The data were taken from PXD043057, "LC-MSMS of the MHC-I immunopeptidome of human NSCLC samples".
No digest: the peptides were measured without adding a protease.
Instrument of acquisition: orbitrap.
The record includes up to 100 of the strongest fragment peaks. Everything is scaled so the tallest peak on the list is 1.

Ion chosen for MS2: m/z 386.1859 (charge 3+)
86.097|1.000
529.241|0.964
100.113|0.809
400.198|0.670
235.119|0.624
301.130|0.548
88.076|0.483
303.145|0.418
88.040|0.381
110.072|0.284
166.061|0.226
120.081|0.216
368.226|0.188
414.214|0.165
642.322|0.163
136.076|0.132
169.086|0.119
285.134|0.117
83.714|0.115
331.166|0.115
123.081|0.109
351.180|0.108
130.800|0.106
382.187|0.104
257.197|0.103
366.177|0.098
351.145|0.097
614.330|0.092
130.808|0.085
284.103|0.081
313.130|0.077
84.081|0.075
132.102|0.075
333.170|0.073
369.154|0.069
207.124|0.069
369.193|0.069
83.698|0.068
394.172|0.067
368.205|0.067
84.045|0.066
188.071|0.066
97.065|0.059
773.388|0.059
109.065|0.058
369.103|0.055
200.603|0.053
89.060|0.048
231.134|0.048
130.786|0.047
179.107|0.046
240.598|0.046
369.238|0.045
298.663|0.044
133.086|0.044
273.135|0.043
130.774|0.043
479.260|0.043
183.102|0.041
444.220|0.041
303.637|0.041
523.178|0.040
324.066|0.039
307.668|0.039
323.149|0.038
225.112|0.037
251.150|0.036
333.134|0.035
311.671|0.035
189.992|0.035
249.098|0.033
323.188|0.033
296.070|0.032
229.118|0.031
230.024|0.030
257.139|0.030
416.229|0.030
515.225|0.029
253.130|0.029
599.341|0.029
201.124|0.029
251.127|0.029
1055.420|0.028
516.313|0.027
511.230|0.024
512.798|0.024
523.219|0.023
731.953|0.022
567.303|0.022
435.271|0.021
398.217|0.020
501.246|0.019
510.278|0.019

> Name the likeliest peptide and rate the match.
YHIDLDPHF 0.99

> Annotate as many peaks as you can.
86.097 imm. L/I
529.241 b4
400.198 y3
235.119 int. PH
301.130 b2
303.145 y2
88.040 imm. D
110.072 imm. H
120.081 imm. F
414.214 b3
642.322 b5
136.076 imm. Y
285.134 y2-H2O
382.187 y3-H2O
366.177 int. HID
614.330 a5
207.124 int. PH-CO
200.603 y3(2+)
273.135 a2
479.260 int. HIDL
251.150 int. HI
229.118 int. ID
515.225 y4
201.124 int. ID-CO
511.230 b4-H2O
501.246 a4

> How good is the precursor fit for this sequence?
+0.8 ppm, based on a calculated m/z of 386.1856.

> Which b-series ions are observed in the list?
b2, b3, b4 and b5.

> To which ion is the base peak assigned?
That's imm. L/I at m/z 86.097, in other words the immonium ion of leucine or isoleucine.